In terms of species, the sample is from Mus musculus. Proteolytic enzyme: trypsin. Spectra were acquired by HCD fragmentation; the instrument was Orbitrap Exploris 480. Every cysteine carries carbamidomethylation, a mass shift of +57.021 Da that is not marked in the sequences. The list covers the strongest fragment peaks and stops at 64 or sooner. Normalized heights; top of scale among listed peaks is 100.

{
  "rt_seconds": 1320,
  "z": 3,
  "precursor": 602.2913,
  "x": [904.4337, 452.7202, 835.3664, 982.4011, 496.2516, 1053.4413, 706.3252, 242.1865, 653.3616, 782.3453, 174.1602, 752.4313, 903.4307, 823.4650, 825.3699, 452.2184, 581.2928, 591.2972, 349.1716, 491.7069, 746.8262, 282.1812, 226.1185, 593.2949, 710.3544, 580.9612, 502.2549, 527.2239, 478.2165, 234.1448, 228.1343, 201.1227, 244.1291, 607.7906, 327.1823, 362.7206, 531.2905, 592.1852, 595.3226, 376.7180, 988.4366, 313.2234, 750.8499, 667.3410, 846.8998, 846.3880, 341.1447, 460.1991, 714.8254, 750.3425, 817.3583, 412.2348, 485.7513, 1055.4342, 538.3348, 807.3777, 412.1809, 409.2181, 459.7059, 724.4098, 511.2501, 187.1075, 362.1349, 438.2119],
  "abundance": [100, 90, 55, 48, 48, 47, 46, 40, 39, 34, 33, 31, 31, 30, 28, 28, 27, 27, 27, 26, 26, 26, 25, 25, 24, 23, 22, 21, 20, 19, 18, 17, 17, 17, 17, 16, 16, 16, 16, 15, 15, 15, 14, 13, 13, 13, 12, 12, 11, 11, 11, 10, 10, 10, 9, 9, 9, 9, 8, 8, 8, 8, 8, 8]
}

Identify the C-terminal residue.
S, serine.

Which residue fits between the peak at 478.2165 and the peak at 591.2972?
Measured gap 113.0807 versus residue mass 113.0841: a match to leucine or isoleucine (L/I).

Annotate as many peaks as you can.
y2+ (234.14) | y3+ (349.17) | y4+ (478.22) | y5+ (591.30) | y6+ (706.33) | y7+ (835.37) | y8+ (982.40) | y8++ (491.71) | y9+ (1053.44) | y9++ (527.22) | y13++ (746.83) | y14++ (782.35) | y15++ (846.39) | b2+ (242.19) | b3+ (313.22) | b5+ (538.33) | b6+ (653.36) | b6++ (327.18) | b7+ (752.43) | b7++ (376.72) | b8+ (823.47) | b8++ (412.23) | b9++ (485.75) | b11++ (607.79) | y4-H2O+ (460.20) | y7-H2O+ (817.36) | y8-CH4SO++ (459.71) | y13-CH4SO++ (714.83) | y14-CH4SO++ (750.34) | precursor-CH4SO+++ (580.96) | internal-PQ (226.12) | internal-DK (244.13) | internal-PQD (341.14) | internal-APQD (412.18) | internal-PQDVA (511.25) | precursor-CH4SO+++ isotope (581.29) | y14-CH4SO++ isotope (750.85)

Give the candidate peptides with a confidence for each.
IKAPQDVAM(ox)EDLEDKS
Estimated confidence: very strong, 99%

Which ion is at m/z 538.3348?
Assignment for m/z 538.3348: b5+, i.e. the first 5 residues (IKAPQ), charge 1+.